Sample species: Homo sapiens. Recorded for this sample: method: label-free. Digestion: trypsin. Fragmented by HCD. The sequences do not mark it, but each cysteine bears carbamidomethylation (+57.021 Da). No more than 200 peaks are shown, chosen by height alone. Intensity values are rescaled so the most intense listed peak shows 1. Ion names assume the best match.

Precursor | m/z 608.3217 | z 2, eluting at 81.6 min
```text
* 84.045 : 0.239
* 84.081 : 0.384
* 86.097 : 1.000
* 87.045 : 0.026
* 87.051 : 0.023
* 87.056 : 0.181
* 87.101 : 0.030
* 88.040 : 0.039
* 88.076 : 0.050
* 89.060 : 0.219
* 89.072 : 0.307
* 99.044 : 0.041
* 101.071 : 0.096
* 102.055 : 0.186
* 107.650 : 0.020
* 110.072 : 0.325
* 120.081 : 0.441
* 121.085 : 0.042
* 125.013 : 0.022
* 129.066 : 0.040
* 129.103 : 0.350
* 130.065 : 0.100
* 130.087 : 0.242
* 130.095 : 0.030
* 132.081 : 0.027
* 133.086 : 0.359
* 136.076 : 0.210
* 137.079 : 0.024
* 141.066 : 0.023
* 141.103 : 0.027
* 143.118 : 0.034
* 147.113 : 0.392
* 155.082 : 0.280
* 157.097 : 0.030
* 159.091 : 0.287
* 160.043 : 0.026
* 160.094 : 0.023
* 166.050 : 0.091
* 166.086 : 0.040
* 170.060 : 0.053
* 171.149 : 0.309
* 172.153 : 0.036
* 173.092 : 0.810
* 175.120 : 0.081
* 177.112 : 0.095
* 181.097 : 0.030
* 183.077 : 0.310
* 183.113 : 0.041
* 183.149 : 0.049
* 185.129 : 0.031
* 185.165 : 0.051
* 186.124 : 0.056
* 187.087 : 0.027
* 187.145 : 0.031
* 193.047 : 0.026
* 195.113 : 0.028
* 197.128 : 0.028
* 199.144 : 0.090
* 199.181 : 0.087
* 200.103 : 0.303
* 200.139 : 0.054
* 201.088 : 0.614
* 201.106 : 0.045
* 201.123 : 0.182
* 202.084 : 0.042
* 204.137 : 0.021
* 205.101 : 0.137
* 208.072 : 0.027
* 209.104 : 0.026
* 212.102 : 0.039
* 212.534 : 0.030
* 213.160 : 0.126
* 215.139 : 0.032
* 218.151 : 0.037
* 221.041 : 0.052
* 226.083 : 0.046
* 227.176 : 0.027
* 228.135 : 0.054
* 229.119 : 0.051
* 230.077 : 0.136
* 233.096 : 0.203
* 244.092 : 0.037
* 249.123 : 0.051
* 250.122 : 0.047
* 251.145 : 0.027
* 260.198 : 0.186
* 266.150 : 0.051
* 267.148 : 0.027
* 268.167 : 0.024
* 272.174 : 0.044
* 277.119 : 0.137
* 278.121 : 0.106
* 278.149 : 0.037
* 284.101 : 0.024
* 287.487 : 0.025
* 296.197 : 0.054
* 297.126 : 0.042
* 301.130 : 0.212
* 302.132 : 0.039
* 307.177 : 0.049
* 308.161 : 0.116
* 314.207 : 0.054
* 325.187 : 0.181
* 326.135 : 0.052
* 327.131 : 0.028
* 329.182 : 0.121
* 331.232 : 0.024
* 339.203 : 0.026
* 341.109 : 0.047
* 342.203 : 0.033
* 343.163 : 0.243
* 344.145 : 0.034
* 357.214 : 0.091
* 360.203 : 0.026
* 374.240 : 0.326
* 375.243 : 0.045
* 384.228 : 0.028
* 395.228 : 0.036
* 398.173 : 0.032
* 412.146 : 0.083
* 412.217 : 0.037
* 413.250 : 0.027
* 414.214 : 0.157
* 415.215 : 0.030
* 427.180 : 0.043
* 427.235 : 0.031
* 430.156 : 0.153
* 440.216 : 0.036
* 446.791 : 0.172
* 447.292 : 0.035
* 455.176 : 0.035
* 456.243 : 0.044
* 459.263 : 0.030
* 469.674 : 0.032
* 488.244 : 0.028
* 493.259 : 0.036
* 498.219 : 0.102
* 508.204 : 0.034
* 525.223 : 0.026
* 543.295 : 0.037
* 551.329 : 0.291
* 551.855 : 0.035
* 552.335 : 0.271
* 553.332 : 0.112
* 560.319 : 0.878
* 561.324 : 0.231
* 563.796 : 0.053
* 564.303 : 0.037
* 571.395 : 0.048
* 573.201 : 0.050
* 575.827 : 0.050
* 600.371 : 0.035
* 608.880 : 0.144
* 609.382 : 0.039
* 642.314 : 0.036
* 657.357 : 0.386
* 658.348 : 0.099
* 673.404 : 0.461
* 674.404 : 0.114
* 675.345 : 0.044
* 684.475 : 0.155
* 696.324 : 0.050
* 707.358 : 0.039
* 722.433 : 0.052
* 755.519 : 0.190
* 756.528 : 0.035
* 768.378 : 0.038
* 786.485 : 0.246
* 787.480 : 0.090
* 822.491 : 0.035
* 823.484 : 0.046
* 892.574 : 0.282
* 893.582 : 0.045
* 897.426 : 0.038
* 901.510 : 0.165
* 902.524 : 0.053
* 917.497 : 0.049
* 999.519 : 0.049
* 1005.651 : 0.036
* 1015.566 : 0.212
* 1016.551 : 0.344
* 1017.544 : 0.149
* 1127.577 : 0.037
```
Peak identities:
mz,ion
147.113,y1 +K
260.198,y2 +I
374.240,y3 +N
560.319,y4 +W
673.404,y5 +I
786.485,y6 +L
901.510,y7 +D
1016.551,y8 +N[Deamidated]
200.103,b2 +AQ
430.156,b4 +N[Deamidated]D
129.103,y1-18
130.087,y1-17
357.214,y3-17
543.295,y4-17
999.519,y8-17
1127.577,y9-17
563.796,y9-18(2+)
183.077,b2-17
412.146,b4-18
342.203,internal-DLI
344.145,internal-N[Deamidated]DL
414.214,internal-IWN
84.045,Imm-Q-17
84.081,Imm-K-17
86.097,Imm-L/I
87.056,Imm-N
88.040,Imm-D
101.071,Imm-Q
159.091,Imm-W
160.094,Imm-W iso1
201.106,b2 iso1
375.243,y3 iso1
415.215,internal-IWN iso1
561.324,y4 iso1
564.303,y9-18(2+) iso1
674.404,y5 iso1
Call: AQN[Deamidated]DLIWNIK (prob. 85%); AQ[Deamidated]NDLIWNIK (prob. 15%)
Formula: C55H86N14O17; Bond coverage: 8 of 9; Protein match: Poly [ADP-ribose] polymerase 1 (PARP1, P09874); Protein positions: 240-249; Protein's organism: Homo sapiens; Precursor neutral mass: 1214.629 Da; Order not fixed by the main ion series: A1-Q2